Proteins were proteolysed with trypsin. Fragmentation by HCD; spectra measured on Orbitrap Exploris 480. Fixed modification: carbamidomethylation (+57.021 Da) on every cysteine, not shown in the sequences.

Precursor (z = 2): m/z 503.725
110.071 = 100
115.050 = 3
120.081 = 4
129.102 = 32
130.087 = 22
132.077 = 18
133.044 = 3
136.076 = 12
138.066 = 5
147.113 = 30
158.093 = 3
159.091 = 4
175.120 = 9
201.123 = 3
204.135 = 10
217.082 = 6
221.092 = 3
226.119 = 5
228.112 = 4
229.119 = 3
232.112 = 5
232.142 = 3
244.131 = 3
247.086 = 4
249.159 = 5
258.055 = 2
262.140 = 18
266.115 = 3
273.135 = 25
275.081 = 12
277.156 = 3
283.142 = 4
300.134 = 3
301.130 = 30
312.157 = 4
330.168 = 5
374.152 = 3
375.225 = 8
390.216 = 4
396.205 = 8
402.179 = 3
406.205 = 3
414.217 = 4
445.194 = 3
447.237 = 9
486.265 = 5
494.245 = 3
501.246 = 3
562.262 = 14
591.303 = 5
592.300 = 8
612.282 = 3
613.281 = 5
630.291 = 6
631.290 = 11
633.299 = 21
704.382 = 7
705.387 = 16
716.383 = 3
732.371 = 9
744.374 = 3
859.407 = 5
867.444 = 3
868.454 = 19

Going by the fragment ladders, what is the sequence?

The precursor is at m/z 503.725, its charge is 2+, and its neutral mass is 1005.435 Da.

With water plus a proton (19.018) as the starting point, the y ladder from the C-terminus reads:
y1 147.113: +128.095 = K
y2 204.135: +57.022 = G
y3 390.216: +186.081 = W
y4 447.237: +57.021 = G
y5 562.262: +115.025 = a mass that would fit D
y6 633.299: +71.037 = A
y7 732.371: +99.072 = V
Last y ion to whole peptide (MH+): 274.07 = a gap that could be C(+57.02) + N

In the b series, reading runs from the N-terminus and begins at a proton (1.007):
b2 275.081: +274.074 = a gap that could be C(+57.02) + N
b3 374.152: +99.071 = V

That gives <gap 274.074>VA<gap 115.025>GWGK; these steps do not settle the rest.

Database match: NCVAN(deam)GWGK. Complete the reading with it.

The gap of 274.074 is NC(cam), calculated 274.074.
The gap of 115.025 is N(deam), calculated 115.027.
Its calculated mass is 1005.434 Da, and the precursor gives 1005.435.

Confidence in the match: 99%
Assignments: y1-H2O+ (129.102) | int. GWG (301.130) | y1+ (147.113) | y1-NH3+ (130.087) | y6+ (633.299) | y5+ (562.262) | b2+ (275.081) | y2+ (204.135) | y7+ (732.371) | y4+ (447.237) | y3+ (390.216) | imm. W (159.091) | a2+ (247.086) | imm. C(cam) (133.044) | b3+ (374.152) | b2-NH3+ (258.055)